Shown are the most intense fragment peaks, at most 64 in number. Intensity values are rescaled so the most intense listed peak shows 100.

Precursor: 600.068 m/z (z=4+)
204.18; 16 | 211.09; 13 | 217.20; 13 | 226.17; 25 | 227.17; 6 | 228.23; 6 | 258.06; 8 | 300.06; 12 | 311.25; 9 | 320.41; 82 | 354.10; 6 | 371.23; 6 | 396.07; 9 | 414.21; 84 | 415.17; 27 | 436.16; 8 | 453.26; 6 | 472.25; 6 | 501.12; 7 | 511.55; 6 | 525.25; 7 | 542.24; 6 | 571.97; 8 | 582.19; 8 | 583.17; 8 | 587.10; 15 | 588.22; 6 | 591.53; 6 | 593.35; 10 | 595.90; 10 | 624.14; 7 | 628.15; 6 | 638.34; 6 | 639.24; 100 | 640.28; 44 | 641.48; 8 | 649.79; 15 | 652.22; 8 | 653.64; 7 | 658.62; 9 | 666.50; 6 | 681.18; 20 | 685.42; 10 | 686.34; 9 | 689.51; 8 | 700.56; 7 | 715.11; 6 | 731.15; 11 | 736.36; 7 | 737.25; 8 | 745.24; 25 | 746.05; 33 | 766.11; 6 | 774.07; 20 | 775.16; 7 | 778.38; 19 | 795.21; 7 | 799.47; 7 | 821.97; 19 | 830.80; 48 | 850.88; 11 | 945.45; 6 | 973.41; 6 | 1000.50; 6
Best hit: AEDRDKFEQALGELGVPQPLGK
Confidence in the match: high
PTMs: none
Elemental formula: C105H169N29O35
Intensity explained: 57%
Cleavages seen: 11 of 21
Protein match: Carbamoyl phosphate synthase pyrimidine-specific large chain (pyrAB, P25994)
Location: 664-685
Species: Bacillus subtilis
Order not shown by the fragments: A1-R4, F7-L11, L14-G15, P19-L20, G21-K22
Interpreted peaks:
- y2, 204.18
- y4, 414.21
- y5, 542.24
- y6, 639.24
- y6++, 320.41
- b4, 472.25
- b5, 587.10
- b6, 715.11
- b11++, 652.22
- b12++, 681.18
- b13++, 745.24
- b15++, 830.80
- y3-NH3, 300.06
- y4-H2O, 396.07
- y5-NH3, 525.25
- y8-NH3, 778.38
- b8-H2O, 973.41
- y4 iso1, 415.17
- b5 iso1, 588.22
- y6 iso1, 640.28

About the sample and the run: Species of origin: Bacillus subtilis subsp. subtilis NCIB 3610 = ATCC 6051 = DSM 10. Recorded for this sample: strain: NCIB 3610; material: pellicle biofilm cells; time: 28 h. Proteolysis was carried out with trypsin. Dissociation method: HCD. Fragment masses are of low resolution, good to about 0.5 m/z.